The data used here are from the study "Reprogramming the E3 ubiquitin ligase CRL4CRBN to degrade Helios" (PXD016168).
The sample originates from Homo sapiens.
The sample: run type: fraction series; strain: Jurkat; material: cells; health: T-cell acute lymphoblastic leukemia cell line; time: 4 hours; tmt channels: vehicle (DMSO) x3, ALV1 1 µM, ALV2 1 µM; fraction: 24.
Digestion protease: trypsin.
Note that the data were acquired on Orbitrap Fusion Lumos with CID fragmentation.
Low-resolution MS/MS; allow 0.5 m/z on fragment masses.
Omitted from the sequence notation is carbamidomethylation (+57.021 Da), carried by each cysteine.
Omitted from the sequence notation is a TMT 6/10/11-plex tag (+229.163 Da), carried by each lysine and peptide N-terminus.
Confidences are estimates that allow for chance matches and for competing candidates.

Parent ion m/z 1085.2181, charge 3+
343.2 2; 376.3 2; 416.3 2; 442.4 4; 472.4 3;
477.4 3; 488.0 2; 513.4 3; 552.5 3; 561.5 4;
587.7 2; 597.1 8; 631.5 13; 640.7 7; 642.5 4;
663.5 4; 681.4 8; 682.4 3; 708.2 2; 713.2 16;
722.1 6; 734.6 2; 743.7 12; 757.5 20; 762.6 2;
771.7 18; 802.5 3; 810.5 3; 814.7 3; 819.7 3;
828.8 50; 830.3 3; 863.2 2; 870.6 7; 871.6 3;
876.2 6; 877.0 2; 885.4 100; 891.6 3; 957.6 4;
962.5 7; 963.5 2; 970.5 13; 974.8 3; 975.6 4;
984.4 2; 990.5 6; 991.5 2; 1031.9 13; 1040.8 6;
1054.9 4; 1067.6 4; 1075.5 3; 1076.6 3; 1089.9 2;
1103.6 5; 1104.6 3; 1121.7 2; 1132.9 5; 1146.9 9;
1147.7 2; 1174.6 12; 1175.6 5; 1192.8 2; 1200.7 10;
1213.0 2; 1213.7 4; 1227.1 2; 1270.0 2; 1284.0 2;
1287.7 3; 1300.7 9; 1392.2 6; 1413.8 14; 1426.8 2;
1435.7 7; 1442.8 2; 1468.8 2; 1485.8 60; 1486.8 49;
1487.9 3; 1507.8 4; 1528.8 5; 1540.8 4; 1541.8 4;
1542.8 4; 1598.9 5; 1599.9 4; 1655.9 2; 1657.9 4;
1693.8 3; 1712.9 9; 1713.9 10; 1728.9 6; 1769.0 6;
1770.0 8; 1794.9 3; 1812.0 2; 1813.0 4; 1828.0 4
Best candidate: not identified
Precursor neutral mass: 3252.632 Da